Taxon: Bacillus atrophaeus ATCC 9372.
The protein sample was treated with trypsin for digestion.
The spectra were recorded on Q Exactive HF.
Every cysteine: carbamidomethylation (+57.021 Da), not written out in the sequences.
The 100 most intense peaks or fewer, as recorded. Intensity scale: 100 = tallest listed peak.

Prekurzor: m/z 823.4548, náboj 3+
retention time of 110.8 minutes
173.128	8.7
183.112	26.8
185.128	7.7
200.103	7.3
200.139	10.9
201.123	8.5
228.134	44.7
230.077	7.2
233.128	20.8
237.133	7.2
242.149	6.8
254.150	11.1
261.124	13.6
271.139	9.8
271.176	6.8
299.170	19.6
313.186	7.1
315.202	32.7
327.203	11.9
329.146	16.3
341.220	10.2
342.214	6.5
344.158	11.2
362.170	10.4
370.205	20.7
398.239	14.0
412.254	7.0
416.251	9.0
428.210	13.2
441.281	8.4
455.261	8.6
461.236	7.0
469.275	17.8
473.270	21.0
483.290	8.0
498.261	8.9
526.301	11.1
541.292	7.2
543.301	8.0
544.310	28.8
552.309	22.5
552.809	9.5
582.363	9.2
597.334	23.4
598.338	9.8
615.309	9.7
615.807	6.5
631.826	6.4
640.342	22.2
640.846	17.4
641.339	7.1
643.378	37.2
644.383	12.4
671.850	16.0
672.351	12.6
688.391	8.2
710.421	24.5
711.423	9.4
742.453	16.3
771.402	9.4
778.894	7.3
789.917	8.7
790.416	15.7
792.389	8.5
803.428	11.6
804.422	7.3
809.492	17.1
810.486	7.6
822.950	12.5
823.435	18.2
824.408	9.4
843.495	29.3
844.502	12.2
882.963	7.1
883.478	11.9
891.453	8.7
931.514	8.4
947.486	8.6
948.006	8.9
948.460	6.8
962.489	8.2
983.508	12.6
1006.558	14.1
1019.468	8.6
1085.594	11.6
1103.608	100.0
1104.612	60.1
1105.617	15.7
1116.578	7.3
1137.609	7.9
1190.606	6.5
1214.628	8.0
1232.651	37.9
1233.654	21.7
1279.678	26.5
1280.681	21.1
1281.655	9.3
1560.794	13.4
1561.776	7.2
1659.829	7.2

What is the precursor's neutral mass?
M = (m/z − 1.00728) × 3 = 2467.343 Da.

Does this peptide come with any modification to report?
No modifications to list.

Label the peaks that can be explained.
ion	m/z
y3 +PAK	315.20
y4 +T	416.25
y5 +G	473.27
y6 +A	544.31
y7 +V	643.38
y8 +V	742.45
y9 +T	843.50
y10 +Y	1006.56
y11 +P	1103.61
y11^2+	552.31
y12 +E	1232.65
y15 +NDV	1560.79
b3 +GAV	228.13
b4 +V	327.20
b5 +A	398.24
b6 +A	469.28
b7 +G	526.30
b8 +A	597.33
b9 +I	710.42
b10 +V	809.49
b13 +VND	1137.61
y2-17	201.12
y5-18	455.26
y7-18^2+	313.19
y11-18	1085.59
y11-18^2+	543.30
y12-18	1214.63
a3	200.14
a6	441.28
int. AI	185.13
int. AAG	200.10
int. ND	230.08
int. PY-28	233.13
int. VAA	242.15
int. PY	261.12
int. AAGA	271.14
int. VAAG	299.17
int. VND	329.15
int. AVVA	341.22
int. PYT-18	344.16
int. PYT	362.17
int. PYTV	461.24
y11^2+ M+1	552.81
b8 M+1	598.34
y7 M+1	644.38
b9 M+1	711.42
y9 M+1	844.50
y11 M+1	1104.61
y11 M+2	1105.62
y12 M+1	1233.65

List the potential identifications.
GAVVAAGAIVVNDVEPYTVVAGTPAK [almost certain]

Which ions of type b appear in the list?
b3, b4, b5, b6, b7, b8, b9, b10 and b13.

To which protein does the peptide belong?
2,3,4,5-tetrahydropyridine-2,6-dicarboxylate N-acetyltransferase (dapH, A0ABM5LW00), residues 189 to 214.

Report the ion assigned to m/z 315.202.
m/z 315.202: y3, the last 3 residues (PAK), charge 1+.